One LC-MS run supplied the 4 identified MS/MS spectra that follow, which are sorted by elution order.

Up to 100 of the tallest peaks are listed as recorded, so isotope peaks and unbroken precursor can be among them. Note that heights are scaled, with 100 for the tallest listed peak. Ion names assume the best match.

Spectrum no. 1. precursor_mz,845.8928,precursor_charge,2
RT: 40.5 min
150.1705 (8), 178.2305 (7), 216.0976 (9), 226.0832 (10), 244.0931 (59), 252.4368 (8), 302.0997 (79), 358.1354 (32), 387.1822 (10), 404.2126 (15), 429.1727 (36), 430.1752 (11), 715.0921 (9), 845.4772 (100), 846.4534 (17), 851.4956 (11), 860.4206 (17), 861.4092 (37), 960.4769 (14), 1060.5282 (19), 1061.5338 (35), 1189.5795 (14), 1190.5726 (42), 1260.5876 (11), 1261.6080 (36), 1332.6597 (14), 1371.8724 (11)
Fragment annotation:
ion	m/z
y3+ +QEK	404.2126
y7+	860.4206
y9+ +TV	1060.5282
y10+ +E	1189.5795
y11+ +A	1260.5876
b2+ +NE	244.0931
b3+ +N	358.1354
b4+ +A	429.1727
y3-NH3+	387.1822
b2-H2O+	226.0832
a2+	216.0976
b4+ M+1	430.1752
y9+ M+1	1061.5338
y10+ M+1	1190.5726
Candidate: NENAAETVNDQVQEK isolated at M+2
Conf.: secure, 99%
Alternative assignments: none in contention
Modified residues: none | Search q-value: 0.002 | Source protein: DNA mismatch repair protein MutL (mutL, A0A3Q8C934)

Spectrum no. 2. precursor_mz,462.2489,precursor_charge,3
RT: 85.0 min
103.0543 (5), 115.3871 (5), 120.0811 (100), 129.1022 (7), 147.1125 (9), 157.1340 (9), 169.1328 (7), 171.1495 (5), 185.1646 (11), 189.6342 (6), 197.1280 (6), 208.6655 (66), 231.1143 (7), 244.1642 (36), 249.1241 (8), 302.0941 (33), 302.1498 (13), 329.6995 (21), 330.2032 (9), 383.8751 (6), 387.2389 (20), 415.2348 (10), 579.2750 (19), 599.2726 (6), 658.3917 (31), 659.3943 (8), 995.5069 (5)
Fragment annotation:
ion	m/z
y1+ +K	147.1125
y2+ +P	244.1642
y6+	658.3917
y6++	329.6995
b5+	579.2750
y1-H2O+	129.1022
int(TF-H2O)	231.1143
int(TF)	249.1241
int(FPG)	302.1498
int(PGFL)	415.2348
imm(F)	120.0811
y6++ M+1	330.2032
y6+ M+1	659.3943
Candidate: KTFDSFPGFLPK isolated at M+1
Conf.: probable, 90%
Alternative assignments: none in contention
Modified residues: none | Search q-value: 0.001 | Source protein: Dihydrofolate reductase (BSQ49_06330, A0A3S6QQ76)

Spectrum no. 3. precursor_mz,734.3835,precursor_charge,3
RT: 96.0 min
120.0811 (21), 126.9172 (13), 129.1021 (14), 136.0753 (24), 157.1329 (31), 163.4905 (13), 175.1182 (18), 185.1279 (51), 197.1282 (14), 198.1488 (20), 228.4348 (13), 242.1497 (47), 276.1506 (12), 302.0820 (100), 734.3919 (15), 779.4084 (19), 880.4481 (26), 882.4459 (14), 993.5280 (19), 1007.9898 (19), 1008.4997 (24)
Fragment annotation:
ion	m/z
y1+ +R	175.1182
y7+	779.4084
y8+ +T	880.4481
y9+ +I	993.5280
y19++	1007.9898
b2+ +LA	185.1279
b3+ +G	242.1497
a2+	157.1329
imm(F)	120.0811
imm(Y)	136.0753
y19++ M+1	1008.4997
Candidate: LAGYSADATDKIITGTLAFDR isolated at M+2
Conf.: probable, 90%
Alternative assignments: none in contention
Modified residues: none | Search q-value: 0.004 | Source protein: Peptidase M13 (BSQ49_11725, A0A3Q8CTP1)

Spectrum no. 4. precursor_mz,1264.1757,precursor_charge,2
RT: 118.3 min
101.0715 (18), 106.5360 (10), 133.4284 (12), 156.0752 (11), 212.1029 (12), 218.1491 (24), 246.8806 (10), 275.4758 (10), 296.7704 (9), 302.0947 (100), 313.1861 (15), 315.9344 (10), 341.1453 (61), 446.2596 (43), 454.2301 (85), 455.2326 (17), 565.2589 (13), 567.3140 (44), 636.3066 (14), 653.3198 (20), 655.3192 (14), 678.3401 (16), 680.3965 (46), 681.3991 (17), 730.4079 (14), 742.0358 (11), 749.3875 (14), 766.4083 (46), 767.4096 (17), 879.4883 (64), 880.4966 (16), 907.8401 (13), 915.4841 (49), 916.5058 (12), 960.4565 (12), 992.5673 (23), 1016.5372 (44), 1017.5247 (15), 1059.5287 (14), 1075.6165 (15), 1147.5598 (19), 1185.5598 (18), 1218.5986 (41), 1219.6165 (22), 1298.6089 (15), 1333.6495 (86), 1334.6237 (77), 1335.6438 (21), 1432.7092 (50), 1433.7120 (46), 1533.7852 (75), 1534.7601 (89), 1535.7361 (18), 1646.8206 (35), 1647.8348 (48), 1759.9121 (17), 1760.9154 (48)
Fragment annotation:
ion	m/z
y2+ +AK	218.1491
y4+ +EV	446.2596
y7+ +NAV	730.4079
y9+ +GQ	915.4841
y10+ +T	1016.5372
y11+ +M	1147.5598
y12+ +A	1218.5986
y13+ +D	1333.6495
y14+ +V	1432.7092
y15+ +T	1533.7852
y16+ +L	1646.8206
y17+ +L	1759.9121
b3+ +LAQ	313.1861
b6+ +PNE	653.3198
b7+ +I	766.4083
b8+ +L	879.4883
b9+ +L	992.5673
b6-NH3+	636.3066
b7-NH3+	749.3875
b10-H2O+	1075.6165
int(PN)	212.1029
int(PNE)	341.1453
int(PNEI)	454.2301
int(PNEIL)	567.3140
int(PNEILL)	680.3965
imm(Q)	101.0715
int(PNEI) M+1	455.2326
int(PNEILL) M+1	681.3991
b7+ M+1	767.4096
b8+ M+1	880.4966
y14+ M+1	1433.7120
y16+ M+1	1647.8348
y17+ M+1	1760.9154
Candidate: LAQPNEILLTVDAMTGQNAVEVAK isolated at M+2
Conf.: secure, 99%
Alternative assignments: none in contention
Modified residues: none | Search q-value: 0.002 | Source protein: Signal recognition particle protein (ffh, A0A3Q8CKH7)

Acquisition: Sample details: organism: Liquorilactobacillus hordei; strain: TMW 1.1822; material: whole culture cells; treatment: none (single culture); time: 10 hour; medium: water kefir medium. The proteins underwent trypsin digestion. Spectra were acquired by HCD fragmentation; the instrument was Q Exactive HF.